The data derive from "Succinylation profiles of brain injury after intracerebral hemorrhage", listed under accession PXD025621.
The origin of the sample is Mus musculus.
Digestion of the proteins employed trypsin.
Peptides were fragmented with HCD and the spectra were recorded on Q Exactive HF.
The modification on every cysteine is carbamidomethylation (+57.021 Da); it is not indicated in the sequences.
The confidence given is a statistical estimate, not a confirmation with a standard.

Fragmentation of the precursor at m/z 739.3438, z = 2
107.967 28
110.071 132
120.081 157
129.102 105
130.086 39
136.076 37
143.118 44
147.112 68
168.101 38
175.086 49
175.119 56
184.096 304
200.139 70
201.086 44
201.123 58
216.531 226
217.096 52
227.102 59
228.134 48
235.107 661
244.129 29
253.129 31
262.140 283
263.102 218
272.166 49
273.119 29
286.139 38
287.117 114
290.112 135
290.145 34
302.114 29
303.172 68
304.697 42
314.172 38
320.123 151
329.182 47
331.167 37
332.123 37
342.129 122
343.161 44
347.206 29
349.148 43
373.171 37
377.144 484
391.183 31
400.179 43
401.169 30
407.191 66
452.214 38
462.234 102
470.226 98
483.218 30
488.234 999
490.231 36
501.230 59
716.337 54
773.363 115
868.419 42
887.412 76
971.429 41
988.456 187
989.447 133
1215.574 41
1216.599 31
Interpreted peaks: F immonium (120.08); y1-H2O (129.10); y1-NH3 (130.09); y1 (147.11); internal-PE (227.10); internal-GGI (228.13); a2 (235.11); y2-H2O (244.13); y2 (262.14); b2 (263.10); internal-TNG (273.12); internal-GK[Succinyl] (286.14); b3-H2O (302.11); b3 (320.12); internal-ITN (329.18); internal-PED (342.13); a4 (349.15); y3-H2O (373.17); b4 (377.14); y3 (391.18); internal-NGK[Succinyl] (400.18); a5 (462.23); y4-H2O (470.23); y4 (488.23); b5 (490.23); internal-TNGK[Succinyl] (501.23); y5 (716.34); y6 (773.36); y7 (887.41); y8-NH3 (971.43); y8 (988.46); y11 (1215.57)
Peptide call: DFGGITNGK[Succinyl]PEDK
Estimated confidence: 0.99
Modifications: succinylation on K9 | Chemical formula: C63H96N16O25 | Calculated mass: 1476.6733 Da | Precursor mass error: -0.1 ppm | Intensity explained: 68% | Cleavages seen: 11 of 12 | Protein match: Complex I assembly factor ACAD9, mitochondrial (Acad9, Q8JZN5) | Location: 254-266 | Species: Mus musculus | Order not shown by the fragments: D1-F2